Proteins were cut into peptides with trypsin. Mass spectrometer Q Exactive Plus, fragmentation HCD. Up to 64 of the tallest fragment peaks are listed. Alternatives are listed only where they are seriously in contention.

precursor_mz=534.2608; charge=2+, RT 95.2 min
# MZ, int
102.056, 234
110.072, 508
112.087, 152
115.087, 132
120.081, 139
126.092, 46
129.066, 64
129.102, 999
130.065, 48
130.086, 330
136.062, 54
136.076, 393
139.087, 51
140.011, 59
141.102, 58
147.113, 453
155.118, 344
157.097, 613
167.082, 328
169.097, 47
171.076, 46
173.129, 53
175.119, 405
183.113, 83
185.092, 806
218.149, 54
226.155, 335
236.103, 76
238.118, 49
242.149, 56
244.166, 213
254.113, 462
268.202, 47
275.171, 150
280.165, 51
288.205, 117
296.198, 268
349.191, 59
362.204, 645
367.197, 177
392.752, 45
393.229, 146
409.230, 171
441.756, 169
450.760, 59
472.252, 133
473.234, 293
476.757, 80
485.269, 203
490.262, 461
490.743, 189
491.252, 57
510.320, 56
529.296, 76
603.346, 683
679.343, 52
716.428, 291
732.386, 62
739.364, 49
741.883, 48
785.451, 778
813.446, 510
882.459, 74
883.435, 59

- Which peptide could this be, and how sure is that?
  SPS[+79.9663]LLQSGAK
Confidence in the match: confident

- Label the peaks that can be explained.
  - 147.113: y1 +K
- 218.149: y2 +A
- 275.171: y3 +G
- 362.204: y4 +S
- 490.262: y5 +Q
- 603.346: y6 +L
- 716.428: y7 +L
- 883.435: y8 +S[+79.9663]
- 490.743: y9++ +P
- 185.092: b2 +SP
- 129.102: y1-H2O
- 130.086: y1-NH3
- 472.252: y5-H2O
- 473.234: y5-NH3
- 785.451: y8-H3PO4
- 393.229: y8-H3PO4++
- 441.756: y9-H3PO4++
- 167.082: b2-H2O
- 254.113: b3-H3PO4
- 367.197: b4-H3PO4
- 157.097: a2
- 485.269: prec-H3PO4++
- 129.066: GA internal
- 242.149: LQ internal

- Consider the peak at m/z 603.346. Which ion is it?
  What appears at m/z 603.346 is y6, namely the last 6 residues (LQSGAK), charge 1+.